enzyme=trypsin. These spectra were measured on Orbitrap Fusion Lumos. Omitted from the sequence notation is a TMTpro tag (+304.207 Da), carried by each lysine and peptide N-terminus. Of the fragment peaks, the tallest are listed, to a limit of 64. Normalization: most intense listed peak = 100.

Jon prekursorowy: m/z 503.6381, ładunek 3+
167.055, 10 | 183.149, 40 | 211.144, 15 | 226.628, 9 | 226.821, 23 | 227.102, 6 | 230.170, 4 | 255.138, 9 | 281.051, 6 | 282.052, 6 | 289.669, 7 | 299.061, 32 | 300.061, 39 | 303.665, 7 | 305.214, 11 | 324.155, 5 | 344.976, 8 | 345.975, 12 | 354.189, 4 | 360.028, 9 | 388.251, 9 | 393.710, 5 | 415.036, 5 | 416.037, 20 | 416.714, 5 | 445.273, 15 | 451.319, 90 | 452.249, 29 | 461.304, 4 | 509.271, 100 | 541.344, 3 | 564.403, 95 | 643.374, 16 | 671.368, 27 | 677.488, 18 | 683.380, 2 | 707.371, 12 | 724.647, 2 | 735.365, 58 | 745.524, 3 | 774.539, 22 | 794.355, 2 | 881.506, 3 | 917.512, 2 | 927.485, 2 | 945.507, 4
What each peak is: {"y1": 451.32, "y2": 564.40, "y3": 677.49, "y4": 774.54, "b1": 452.25, "b2": 509.27, "b4": 735.37, "b6": 945.51, "b2-CH4SO": 445.27, "b4-CH4SO": 671.37, "b6-CH4SO": 881.51, "b6-H2O": 927.49, "a4": 707.37, "a6": 917.51, "internal PI-CO": 183.15, "internal PI": 211.14, "internal PE": 227.10, "internal PEP": 324.16, "cleaved tag": 305.21}
Potential peptides:
1) M[Oxidation]GPEPIIK - 0.99
Chemical formula: C56[13C]14H119N11[15N]4O18S; Theoretical neutral mass: 1507.8929 Da; Precursor mass error: -0.3 ppm; Matched intensity: 68%; Bonds covered: 6 of 7; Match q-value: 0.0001; Observed mass: 1507.892 Da